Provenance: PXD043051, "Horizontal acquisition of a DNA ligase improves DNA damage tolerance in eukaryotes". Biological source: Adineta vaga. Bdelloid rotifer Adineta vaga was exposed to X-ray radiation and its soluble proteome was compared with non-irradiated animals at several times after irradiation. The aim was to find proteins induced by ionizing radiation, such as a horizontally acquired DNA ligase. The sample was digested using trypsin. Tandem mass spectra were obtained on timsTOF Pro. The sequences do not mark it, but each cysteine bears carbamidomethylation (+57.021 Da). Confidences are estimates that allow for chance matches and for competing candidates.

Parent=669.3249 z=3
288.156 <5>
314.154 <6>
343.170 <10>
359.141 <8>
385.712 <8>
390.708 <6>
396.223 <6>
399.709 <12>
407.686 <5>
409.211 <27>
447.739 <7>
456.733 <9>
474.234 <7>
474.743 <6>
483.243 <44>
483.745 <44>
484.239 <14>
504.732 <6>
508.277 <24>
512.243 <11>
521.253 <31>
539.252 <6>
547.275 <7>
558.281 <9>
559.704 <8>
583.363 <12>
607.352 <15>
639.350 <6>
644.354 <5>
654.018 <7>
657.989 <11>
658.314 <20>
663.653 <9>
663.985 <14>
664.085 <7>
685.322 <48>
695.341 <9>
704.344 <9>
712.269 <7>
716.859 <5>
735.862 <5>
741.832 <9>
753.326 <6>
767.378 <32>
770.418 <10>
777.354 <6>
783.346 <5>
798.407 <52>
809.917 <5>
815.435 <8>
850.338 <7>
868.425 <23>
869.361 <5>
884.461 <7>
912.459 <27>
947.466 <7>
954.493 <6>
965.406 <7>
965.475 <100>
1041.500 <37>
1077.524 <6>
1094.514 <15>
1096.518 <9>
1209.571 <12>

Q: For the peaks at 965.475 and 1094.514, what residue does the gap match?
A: The spacing comes out at 129.039. That corresponds to glutamate (E), residue mass 129.043.

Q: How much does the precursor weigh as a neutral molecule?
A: Computed: 2004.953 Da. Method: (m/z − 1.00728) × 3.

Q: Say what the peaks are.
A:
  409.211 y3
  508.277 y4
  607.352 y5
  767.378 y6
  868.425 y7
  965.475 y8
  483.243 y8²⁺
  1094.514 y9
  685.322 b6
  343.170 b6²⁺
  798.407 b7
  399.709 b7²⁺
  912.459 b8
  456.733 b8²⁺
  1041.500 b9
  521.253 b9²⁺
  947.466 y8-H2O
  474.234 y8-H2O²⁺
  539.252 b5-H2O
  390.708 b7-H2O²⁺
  512.243 b9-H2O²⁺
  770.418 a7
  884.461 a8
  663.653 prec-NH3³⁺
  359.141 int(PTC)
  704.344 int(PTCVVF)
  483.745 y8²⁺ M+1
  663.985 prec-NH3³⁺ M+1

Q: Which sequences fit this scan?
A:
1. GDRLDQLNEPTCVVFDK | firm, 99%